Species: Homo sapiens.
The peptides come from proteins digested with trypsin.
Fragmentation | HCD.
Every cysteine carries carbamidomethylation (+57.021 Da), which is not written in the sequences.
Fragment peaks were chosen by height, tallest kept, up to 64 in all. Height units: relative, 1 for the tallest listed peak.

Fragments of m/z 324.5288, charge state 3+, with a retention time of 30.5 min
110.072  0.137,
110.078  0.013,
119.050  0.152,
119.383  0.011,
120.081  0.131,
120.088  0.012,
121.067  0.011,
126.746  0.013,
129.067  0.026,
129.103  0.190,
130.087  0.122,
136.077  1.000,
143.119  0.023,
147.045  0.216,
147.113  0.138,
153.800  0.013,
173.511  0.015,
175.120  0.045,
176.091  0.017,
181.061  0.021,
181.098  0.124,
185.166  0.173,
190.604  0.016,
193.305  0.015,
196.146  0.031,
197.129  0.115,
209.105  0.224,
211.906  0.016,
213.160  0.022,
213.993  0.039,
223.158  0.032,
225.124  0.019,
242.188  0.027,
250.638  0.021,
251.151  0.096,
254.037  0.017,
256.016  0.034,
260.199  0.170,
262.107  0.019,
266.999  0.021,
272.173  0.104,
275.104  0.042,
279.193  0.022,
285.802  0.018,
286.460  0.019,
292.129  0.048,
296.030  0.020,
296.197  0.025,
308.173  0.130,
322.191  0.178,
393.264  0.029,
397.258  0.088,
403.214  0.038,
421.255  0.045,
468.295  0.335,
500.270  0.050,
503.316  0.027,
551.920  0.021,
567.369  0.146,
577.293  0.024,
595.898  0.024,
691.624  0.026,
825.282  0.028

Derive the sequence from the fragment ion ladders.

The precursor m/z of 324.5288 at charge 3+ translates to a neutral mass of 970.565 Da.

The y ions, taken from the C-terminus, build up from water plus a proton (19.018):
y1 147.113: +128.095 = K
y2 260.199: +113.086 = L/I
y3 397.258: +137.059 = H
y4 468.295: +71.037 = A
y5 567.369: +99.074 = V
Interval from the last y ion to the full peptide (MH+): 404.20 = unidentified residues

These singly charged ions give only part of the sequence: <404.20>VAHLK. Read L as L or I.

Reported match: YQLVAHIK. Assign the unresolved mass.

404.20: YQL, 404.206 by calculation
Whole peptide: calculated 970.560 Da, measured 970.565.

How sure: 99%
Assigned peaks: 136.077 (imm(Y)); 468.295 (y4); 209.105 (internal AH); 129.103 (y1-H2O); 322.191 (internal AHI); 185.166 (internal LV-CO); 260.199 (y2); 567.369 (y5); 147.113 (y1); 110.072 (imm(H)); 308.173 (internal VAH); 130.087 (y1-NH3); 251.151 (internal HI); 397.258 (y3); 292.129 (b2); 421.255 (internal LVAH); 275.104 (b2-NH3); 223.158 (internal HI-CO); 242.188 (y2-H2O); 213.160 (internal LV)